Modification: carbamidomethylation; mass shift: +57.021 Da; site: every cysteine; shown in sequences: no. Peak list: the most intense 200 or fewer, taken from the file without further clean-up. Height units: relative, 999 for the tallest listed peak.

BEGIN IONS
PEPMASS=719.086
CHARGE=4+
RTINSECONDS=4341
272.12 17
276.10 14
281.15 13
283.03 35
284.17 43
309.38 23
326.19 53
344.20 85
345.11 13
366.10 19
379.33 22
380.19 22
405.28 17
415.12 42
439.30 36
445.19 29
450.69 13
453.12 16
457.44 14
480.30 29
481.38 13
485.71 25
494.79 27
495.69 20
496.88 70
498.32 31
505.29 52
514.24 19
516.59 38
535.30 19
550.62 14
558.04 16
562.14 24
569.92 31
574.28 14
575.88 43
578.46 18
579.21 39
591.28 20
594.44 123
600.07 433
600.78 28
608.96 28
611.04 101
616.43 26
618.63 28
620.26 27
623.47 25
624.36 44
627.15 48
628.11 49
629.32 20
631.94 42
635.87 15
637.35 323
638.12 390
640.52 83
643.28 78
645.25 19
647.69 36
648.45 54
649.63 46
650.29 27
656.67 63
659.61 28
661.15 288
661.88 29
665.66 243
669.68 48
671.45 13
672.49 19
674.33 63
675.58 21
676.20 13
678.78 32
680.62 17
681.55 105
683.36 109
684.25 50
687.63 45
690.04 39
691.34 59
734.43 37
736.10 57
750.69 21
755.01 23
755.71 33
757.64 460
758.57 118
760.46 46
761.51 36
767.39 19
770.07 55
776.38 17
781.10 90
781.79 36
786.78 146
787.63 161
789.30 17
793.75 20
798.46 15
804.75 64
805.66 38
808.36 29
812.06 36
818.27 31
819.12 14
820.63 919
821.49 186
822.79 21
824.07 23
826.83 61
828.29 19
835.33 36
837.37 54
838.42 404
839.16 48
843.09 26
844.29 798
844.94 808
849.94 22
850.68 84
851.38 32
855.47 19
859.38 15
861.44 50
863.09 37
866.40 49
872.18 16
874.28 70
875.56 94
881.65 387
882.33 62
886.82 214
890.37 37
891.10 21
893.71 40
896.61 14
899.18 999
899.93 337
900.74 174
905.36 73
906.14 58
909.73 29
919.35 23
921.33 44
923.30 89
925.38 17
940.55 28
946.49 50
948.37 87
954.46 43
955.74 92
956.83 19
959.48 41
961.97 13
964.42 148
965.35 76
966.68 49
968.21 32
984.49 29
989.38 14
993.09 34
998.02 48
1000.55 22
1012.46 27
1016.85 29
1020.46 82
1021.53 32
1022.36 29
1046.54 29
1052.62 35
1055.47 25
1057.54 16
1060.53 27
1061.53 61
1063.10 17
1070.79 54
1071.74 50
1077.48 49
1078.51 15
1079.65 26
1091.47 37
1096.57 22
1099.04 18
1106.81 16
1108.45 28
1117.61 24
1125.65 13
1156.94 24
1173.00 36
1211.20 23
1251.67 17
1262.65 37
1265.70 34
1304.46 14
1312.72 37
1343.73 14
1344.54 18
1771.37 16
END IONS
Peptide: SGAQATW(+31.99)TELPWPHEKVDGALCMEK
Confidence in the match: 85%
Mods: dioxidation on W7 | Formula: C125H189N33O41S2 | Explained intensity: 36% | Backbone bonds with an ion: 12 of 24 | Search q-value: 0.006 | Species: Homo sapiens | Measured neutral mass: 2872.315 Da | Order not fixed by the main ion series: S1-A3, W7-T8, P13-H14, E15-V17, G19-K25
Identified fragments:
b4: 344.20
b5: 415.12
y15(3+): 600.07
y16(3+): 637.35
y11(2+): 640.52
y13(2+): 757.64
y19(3+): 786.78
y7: 808.36
y20(3+): 820.63
b8: 835.33
y21(3+): 844.29
y14(2+): 850.68
y22(3+): 886.82
y15(2+): 899.18
y8: 923.30
y16(2+): 955.74
b9: 964.42
b9 13C: 965.35
y17(2+): 1020.46
b10: 1077.48
b10 13C: 1078.51

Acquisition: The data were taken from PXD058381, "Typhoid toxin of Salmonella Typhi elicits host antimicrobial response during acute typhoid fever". The sample was taken from Homo sapiens. Conditions of this sample: material: blood plasma, immunodepleted of 14 abundant proteins. Proteins were subjected to digestion with trypsin. The peptide ions were fragmented by CID; the mass spectrometer was LTQ Orbitrap Elite. Fragment tolerance: 0.5 m/z.